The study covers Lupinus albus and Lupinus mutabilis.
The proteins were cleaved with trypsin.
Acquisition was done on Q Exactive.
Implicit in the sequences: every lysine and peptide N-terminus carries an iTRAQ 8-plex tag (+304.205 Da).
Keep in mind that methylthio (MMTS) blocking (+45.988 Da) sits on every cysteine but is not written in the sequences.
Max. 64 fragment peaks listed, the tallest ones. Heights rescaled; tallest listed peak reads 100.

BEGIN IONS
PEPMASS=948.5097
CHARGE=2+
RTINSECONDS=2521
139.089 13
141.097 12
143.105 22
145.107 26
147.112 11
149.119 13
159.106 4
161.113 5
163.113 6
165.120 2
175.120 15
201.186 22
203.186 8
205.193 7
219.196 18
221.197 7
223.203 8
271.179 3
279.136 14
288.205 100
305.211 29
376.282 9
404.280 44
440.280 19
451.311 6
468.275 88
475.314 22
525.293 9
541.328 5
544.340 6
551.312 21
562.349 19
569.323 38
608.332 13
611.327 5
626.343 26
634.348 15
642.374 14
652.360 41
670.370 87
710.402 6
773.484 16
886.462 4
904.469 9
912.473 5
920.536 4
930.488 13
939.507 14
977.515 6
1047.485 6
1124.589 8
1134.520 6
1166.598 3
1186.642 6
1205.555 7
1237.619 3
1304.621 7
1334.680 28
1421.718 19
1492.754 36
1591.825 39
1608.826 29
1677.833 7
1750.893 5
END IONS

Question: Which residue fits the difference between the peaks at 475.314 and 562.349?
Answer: The distance between the peaks is 87.035, which fits the residue mass of serine (S), 87.032.

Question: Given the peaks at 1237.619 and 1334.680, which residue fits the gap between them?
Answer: The observed gap, 97.061, agrees with the residue mass of proline (P), 97.053.

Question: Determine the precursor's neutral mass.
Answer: 1895.005 Da, from (m/z − 1.00728) × 2.

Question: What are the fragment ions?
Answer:
175.12 → y1
288.21 → y2
611.33 → y5
710.40 → y6
1166.60 → y10
1237.62 → y11
1334.68 → y12
1421.72 → y13
1492.75 → y14
404.28 → b1
475.31 → b2
562.35 → b3
1186.64 → b9
1608.83 → b13
271.18 → y2-NH3
544.34 → b3-H2O
1591.83 → b13-NH3
376.28 → a1
939.51 → p-H2O++
305.21 → cleaved tag

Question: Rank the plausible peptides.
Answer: VASPAQAQEVHADLR
Est. probability: 90%
Also possible: n/a

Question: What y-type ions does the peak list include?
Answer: y1, y2, y5, y6, y10, y11, y12, y13 and y14.

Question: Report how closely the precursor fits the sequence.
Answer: The calculated m/z is 948.5157, so the error is -6.3 ppm.

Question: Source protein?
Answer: Putative triose-phosphate isomerase (Lalb_Chr24g0394141, A0A6A4NG99, Lupinus albus), residues 176 to 190 (other genes whose proteins hold it: 1).

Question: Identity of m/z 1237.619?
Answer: The peak at m/z 1237.619 belongs to y11, i.e. the last 11 residues (AQAQEVHADLR), charge 1+.